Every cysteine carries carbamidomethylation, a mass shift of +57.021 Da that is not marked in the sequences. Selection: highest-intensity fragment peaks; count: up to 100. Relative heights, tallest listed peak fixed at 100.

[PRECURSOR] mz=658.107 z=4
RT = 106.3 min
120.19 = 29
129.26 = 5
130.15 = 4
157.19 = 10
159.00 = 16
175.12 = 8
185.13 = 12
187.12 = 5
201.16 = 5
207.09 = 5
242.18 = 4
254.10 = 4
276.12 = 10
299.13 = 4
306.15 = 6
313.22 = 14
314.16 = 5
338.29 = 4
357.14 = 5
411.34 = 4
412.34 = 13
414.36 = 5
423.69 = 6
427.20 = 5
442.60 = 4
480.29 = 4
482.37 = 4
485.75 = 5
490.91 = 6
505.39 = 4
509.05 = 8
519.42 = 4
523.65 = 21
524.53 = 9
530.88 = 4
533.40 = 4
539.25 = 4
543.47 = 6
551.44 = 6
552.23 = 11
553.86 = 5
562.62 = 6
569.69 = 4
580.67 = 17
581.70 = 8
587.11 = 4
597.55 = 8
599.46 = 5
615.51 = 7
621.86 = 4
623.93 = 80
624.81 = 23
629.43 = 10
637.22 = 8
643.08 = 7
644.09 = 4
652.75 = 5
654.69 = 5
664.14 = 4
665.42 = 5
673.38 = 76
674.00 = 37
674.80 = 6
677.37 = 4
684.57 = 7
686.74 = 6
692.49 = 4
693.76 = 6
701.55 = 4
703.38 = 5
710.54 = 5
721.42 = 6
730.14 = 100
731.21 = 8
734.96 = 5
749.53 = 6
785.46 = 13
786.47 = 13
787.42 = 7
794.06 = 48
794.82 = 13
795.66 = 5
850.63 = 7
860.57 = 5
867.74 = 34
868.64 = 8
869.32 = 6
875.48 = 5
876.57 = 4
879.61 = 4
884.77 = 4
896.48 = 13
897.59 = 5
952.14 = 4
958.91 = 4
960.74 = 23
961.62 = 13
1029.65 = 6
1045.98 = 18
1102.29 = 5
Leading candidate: ALQVQGIWFQLVSIAEQNAAMRR
Reliability: 0.99
Modifications: none; Chemical formula: C117H189N35O32S; Matched intensity: 47%; Backbone bonds with an ion: 12 of 22; From protein: Phosphoenolpyruvate carboxylase (ppc, A0A1S1P929); Species: Methylorubrum extorquens; Order not fixed by the main ion series: A1-L2, G6-I7, S13-A19, A20-R22
Peak annotations: 175.12: y1 | 533.40: y4 | 623.93: y11++ | 673.38: y12++ | 730.14: y13++ | 794.06: y14++ | 867.74: y15++ | 960.74: y16++ | 1045.98: y18++ | 185.13: b2 | 313.22: b3 | 412.34: b4 | 710.54: b7 | 896.48: b8 | 120.19: immonium F | 159.00: immonium W | 897.59: b8 M+1

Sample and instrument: Sample organism: Methylorubrum extorquens PA1. The proteins were cleaved with trypsin. Instrument used: Orbitrap Fusion. Fragmentation used: HCD. MS2 resolution: low (0.5 m/z tolerance).